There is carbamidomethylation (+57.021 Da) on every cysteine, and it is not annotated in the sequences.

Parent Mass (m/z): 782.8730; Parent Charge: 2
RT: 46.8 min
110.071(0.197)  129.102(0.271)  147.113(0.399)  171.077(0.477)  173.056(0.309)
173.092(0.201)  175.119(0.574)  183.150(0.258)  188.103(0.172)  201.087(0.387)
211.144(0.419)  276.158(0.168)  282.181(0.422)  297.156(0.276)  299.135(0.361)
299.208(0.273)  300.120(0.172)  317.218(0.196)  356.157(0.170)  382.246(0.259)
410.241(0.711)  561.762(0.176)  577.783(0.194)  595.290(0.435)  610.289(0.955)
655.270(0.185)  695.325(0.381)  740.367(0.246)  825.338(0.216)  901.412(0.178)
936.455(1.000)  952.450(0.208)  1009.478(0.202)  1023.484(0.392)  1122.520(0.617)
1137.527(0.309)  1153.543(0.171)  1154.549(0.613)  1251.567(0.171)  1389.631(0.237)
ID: EALNNSPSQSSFQR 90%
Mass error: +2.4 ppm
Explained intensity: 25%
Bonds covered: 6 of 13
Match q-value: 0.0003
Residues whose order the peaks leave open: E1-A2, P7-Q13
Ions assigned:
a2: 173.09
y1: 175.12
b2: 201.09
int(NSP): 299.14
y8: 936.46
y9: 1023.48
y10: 1137.53
y11: 1251.57

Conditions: The study's record names Caenorhabditis elegans and Homo sapiens. The study examines how metazoan cells clear proteins made by stop codon readthrough into the 3′UTR, involving the BAG6 chaperone complex and the ribosome collision sensor GCN1. Proteomics covers affinity pull-downs (GFP-Trap interactome and mRNA pull-down of a YFP reporter) from C. elegans and samples from human HEK293 cells. Protease: trypsin. Note that the data were acquired on Q Exactive HF with HCD fragmentation.